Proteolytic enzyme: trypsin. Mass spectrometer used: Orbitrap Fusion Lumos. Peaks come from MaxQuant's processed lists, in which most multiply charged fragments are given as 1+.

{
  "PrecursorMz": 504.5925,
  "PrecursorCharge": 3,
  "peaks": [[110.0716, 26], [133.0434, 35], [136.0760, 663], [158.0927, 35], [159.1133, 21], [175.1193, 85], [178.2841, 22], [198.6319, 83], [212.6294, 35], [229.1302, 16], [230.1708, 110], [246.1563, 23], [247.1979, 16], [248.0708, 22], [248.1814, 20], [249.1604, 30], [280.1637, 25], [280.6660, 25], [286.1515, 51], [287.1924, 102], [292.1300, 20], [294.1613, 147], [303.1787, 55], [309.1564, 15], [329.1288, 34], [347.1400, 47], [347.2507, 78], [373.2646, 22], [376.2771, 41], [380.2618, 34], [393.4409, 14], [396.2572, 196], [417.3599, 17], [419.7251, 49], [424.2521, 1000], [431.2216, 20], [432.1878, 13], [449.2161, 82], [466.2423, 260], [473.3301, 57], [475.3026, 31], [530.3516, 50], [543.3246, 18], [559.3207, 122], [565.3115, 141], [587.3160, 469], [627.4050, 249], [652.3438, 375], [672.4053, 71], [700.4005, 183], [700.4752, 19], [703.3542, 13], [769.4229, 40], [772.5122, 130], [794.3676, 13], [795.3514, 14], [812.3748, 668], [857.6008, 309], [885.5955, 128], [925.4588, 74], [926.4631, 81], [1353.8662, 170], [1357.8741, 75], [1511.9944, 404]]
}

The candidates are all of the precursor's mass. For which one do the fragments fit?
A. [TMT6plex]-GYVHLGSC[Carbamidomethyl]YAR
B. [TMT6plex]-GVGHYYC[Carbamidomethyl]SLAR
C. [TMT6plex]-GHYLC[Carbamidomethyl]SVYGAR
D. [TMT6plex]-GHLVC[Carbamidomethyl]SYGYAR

The answer is C. Matched fragment ions of the b and y series: 3 for A, 3 for B, 14 for C and 6 for D.

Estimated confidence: almost certain
Matched peaks:
110.0716: imm H
133.0434: imm C(cam)
136.0760: imm Y
158.0927: y1-NH3
175.1193: y1
212.6294: b2²⁺
229.1302: y2-NH3
230.1708: tag ion
246.1563: y2
248.0708: C[Carbamidomethyl]S internal
286.1515: y3-NH3
287.1924: b1
292.1300: YGA internal
294.1613: b3²⁺
303.1787: y3
309.1564: y8³⁺
329.1288: C[Carbamidomethyl]SV-H2O internal
347.1400: C[Carbamidomethyl]SV internal
396.2572: a2
424.2521: b2
449.2161: y4-NH3
466.2423: y4
559.3207: a3
565.3115: y5
587.3160: b3
652.3438: y6
672.4053: a4
700.4005: b4
794.3676: y7-H2O
795.3514: y7-NH3
812.3748: y7
925.4588: y8
926.4631: y8 isotope